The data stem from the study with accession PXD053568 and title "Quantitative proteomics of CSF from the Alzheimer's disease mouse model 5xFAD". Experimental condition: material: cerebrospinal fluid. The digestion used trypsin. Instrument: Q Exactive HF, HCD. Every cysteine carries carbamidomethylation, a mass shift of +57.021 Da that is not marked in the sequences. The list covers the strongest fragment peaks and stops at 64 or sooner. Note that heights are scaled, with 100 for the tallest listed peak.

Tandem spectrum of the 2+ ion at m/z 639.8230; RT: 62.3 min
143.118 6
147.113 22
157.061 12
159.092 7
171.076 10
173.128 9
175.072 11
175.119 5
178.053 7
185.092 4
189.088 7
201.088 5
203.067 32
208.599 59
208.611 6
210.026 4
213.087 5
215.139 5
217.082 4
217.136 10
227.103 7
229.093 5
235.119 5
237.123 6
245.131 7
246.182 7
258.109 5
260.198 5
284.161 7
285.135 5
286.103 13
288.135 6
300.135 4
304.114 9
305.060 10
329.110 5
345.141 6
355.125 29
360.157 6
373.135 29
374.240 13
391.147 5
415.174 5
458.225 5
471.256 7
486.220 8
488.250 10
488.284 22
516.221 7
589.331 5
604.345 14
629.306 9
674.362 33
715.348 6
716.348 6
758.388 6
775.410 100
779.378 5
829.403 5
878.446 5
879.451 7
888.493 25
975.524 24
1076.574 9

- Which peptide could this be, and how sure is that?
  SDTSITWNNLK (0.99)

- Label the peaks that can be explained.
  147.113 = y1; 260.198 = y2; 374.240 = y3; 488.284 = y4; 674.362 = y5; 775.410 = y6; 888.493 = y7; 975.524 = y8; 1076.574 = y9; 203.067 = b2; 304.114 = b3; 391.147 = b4; 471.256 = y4-NH3; 758.388 = y6-NH3; 286.103 = b3-H2O; 373.135 = b4-H2O; 486.220 = b5-H2O; 175.072 = a2; 171.076 = int. TS-H2O; 189.088 = int. TS; 215.139 = int. IT; 217.082 = int. DT; 229.093 = int. NN; 288.135 = int. TW; 415.174 = int. WNN; 488.250 = int. SITW; 516.221 = int. TWNN; 159.092 = W immonium

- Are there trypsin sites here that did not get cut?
  Zero.

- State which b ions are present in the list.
  b2, b3 and b4.

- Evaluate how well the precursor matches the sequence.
  m/z (calc) = 639.8199; error = +4.9 ppm.

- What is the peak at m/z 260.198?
  You are looking at y2 at m/z 260.198, which corresponds to the last 2 residues (LK), charge 1+.